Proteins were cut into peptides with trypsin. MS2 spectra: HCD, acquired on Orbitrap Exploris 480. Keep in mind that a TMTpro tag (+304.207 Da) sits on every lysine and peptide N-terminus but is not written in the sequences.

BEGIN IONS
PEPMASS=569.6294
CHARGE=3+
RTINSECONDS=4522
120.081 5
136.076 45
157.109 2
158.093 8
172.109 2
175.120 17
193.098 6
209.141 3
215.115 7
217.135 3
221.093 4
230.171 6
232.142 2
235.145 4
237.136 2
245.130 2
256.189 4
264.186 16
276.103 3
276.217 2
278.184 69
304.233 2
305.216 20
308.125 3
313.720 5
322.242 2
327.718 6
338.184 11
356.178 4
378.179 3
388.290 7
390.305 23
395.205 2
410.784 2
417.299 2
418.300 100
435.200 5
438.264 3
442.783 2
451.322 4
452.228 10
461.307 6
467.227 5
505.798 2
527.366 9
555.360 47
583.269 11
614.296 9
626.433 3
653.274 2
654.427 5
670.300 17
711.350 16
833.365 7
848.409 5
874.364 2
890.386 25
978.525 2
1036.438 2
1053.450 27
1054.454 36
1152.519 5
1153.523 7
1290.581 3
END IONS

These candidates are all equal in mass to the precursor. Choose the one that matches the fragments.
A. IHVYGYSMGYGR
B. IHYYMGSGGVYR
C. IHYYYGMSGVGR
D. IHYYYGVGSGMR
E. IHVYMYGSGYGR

A, that is, IHVYGYSMGYGR. Counting the matched b and y ions gives 15 for A, 6 for B, 6 for C, 5 for D and 12 for E.

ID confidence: very high, 99%
Matched peaks:
y1+: 175.120
y2+: 232.142
y3+: 395.205
y4+: 452.228
y5+: 583.269
y6+: 670.300
y7+: 833.365
y8+: 890.386
y9+: 1053.450
y10+: 1152.519
b1+: 418.300
b2+: 555.360
b2++: 278.184
b3+: 654.427
b3++: 327.718
y1-H2O+: 157.109
y1-NH3+: 158.093
y2-NH3+: 215.115
y3-NH3+: 378.179
y4-NH3+: 435.200
y6-NH3+: 653.274
a1+: 390.305
a2+: 527.366
a3+: 626.433
internal YG-CO: 193.098
internal HV-CO: 209.141
internal YG: 221.093
internal HV: 237.136
internal SMG: 276.103
internal GYS: 308.125
imm Y: 136.076
intact tag: 305.216